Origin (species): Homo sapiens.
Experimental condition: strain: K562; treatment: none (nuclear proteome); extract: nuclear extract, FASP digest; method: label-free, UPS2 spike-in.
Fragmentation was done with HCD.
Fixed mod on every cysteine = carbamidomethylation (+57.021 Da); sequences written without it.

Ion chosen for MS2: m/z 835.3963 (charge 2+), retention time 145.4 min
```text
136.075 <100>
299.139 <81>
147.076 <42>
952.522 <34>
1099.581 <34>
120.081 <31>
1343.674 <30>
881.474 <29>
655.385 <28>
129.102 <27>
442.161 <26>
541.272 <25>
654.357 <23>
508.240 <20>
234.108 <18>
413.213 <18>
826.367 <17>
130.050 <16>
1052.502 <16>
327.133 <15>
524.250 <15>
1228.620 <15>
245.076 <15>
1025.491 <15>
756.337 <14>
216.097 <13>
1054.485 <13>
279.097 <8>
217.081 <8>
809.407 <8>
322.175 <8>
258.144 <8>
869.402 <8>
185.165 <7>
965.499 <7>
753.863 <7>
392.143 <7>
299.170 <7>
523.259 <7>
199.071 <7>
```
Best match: YYDEFANLIQHEK
Probability: 99%
Mods: none | Chemical formula: C77H108N18O24 | Matched intensity: 69% | Bond coverage: 9 of 12 | Protein's organism: Homo sapiens | Observed mass: 1668.778 Da
Peak labels:
120.081 immonium F
129.102 y1-H2O+
136.075 immonium Y
217.081 int(DE-CO)
245.076 int(DE)
258.144 y2-H2O+
279.097 int(YD)
299.139 a2+
299.170 int(ANL)
327.133 b2+
392.143 int(DEF)
413.213 y3+
442.161 b3+
523.259 y4-H2O+
524.250 y4-NH3+
541.272 y4+
654.357 y5+
753.863 y12++
881.474 y7+
952.522 y8+
1099.581 y9+
1228.620 y10+
1343.674 y11+